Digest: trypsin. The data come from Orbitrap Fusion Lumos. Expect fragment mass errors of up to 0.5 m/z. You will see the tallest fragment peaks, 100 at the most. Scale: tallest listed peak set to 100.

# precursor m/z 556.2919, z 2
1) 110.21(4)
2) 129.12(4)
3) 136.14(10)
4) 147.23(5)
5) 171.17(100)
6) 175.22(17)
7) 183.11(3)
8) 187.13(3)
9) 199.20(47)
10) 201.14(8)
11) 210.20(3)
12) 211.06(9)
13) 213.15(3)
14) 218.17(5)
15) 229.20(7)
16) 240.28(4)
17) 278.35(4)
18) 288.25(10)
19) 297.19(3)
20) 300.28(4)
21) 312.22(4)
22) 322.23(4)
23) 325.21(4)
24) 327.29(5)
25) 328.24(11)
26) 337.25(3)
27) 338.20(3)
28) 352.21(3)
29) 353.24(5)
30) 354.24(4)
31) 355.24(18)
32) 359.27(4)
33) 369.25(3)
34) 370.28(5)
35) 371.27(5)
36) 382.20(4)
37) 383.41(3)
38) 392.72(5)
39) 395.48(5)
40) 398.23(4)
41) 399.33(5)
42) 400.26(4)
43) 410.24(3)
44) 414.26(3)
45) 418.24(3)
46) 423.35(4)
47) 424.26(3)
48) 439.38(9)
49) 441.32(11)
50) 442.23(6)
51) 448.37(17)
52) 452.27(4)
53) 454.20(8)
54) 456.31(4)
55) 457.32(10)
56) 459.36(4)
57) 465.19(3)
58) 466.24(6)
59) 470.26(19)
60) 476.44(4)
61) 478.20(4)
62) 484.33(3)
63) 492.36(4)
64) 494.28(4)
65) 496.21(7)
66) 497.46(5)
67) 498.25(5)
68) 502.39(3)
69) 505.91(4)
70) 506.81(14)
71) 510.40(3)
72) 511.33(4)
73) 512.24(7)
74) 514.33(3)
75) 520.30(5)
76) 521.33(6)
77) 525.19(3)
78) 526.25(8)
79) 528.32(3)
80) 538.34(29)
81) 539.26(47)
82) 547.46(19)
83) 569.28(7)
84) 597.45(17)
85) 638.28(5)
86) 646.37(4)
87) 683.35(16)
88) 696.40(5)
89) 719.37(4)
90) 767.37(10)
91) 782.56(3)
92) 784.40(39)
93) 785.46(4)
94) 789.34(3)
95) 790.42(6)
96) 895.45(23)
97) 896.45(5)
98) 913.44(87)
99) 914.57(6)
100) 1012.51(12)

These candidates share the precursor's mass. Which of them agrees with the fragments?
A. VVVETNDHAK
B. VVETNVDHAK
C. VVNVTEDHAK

Answer: B (VVETNVDHAK). b and y ions matched in the spectrum: 10 for A, 14 for B and 11 for C.

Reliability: 0.99
Marked peaks:
- 129.12: y1-H2O
- 147.23: y1
- 171.17: a2
- 199.20: b2
- 201.14: y2-NH3
- 218.17: y2
- 300.28: a3
- 328.24: b3
- 337.25: y3-H2O
- 338.20: y3-NH3
- 355.24: y3
- 452.27: y4-H2O
- 457.32: y8^2
- 470.26: y4
- 506.81: y9^2
- 525.19: b5-H2O
- 526.25: b5-NH3
- 547.46: prec-H2O^2
- 569.28: y5
- 683.35: y6
- 767.37: y7-NH3
- 784.40: y7
- 785.46: y7 M+1
- 895.45: y8-H2O
- 913.44: y8
- 914.57: y8 M+1
- 1012.51: y9